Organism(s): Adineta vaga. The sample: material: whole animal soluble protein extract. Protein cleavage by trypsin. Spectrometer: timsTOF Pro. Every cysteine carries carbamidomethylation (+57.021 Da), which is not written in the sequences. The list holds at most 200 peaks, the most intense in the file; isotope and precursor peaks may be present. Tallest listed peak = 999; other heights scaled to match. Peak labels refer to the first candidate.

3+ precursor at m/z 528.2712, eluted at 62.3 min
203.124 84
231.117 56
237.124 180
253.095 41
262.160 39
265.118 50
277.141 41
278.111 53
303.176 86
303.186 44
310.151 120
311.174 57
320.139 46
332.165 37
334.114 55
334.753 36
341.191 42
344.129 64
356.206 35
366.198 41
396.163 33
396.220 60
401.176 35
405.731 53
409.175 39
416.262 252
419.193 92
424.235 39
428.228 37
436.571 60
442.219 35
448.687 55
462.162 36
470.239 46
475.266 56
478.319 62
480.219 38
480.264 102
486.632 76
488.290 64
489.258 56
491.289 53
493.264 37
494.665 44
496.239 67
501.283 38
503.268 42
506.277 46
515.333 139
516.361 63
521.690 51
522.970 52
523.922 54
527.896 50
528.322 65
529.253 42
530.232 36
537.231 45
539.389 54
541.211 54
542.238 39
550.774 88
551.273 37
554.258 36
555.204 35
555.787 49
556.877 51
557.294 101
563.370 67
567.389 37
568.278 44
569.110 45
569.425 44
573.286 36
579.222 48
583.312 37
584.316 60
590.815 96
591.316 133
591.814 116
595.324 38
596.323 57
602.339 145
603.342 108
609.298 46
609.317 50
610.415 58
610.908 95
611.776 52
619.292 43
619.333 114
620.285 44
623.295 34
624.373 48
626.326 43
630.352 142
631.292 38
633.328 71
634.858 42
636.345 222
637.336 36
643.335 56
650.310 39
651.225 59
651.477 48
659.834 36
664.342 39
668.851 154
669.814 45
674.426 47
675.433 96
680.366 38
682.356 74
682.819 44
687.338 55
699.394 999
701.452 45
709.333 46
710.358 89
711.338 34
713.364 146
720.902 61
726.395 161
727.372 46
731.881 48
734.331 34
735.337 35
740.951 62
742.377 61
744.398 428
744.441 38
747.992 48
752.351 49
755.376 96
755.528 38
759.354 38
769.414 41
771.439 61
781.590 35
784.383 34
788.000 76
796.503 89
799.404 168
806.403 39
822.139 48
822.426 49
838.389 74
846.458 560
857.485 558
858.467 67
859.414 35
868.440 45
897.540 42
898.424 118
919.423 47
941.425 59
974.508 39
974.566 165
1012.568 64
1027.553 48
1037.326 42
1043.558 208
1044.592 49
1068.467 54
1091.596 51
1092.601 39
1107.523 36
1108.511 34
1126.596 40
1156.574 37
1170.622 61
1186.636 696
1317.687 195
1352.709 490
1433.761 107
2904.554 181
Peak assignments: 303.176 y2, 416.262 y3, 515.333 y4, 630.352 y5, 744.398 y6, 857.485 y7, 1043.558 y8, 590.815 y9(2+), 626.326 y10(2+), 1352.709 y11, 726.395 y12(2+), 231.117 b2, 332.165 b3, 727.372 y6-NH3, 1433.761 y12-H2O, 203.124 a2, 310.151 int. TAH, 551.273 int. HWLN, 591.316 y9(2+) isotope, 591.814 y9(2+) 2nd isotope
Best candidate: MVTAHWLNDVLQR
Assignment confidence: probable, 90%
Mods: none
Molecular formula: C70H111N21O19S
Matched intensity: 23%
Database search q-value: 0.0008
Measured neutral mass: 1581.792 Da
Residues the ladder does not order: Q12-R13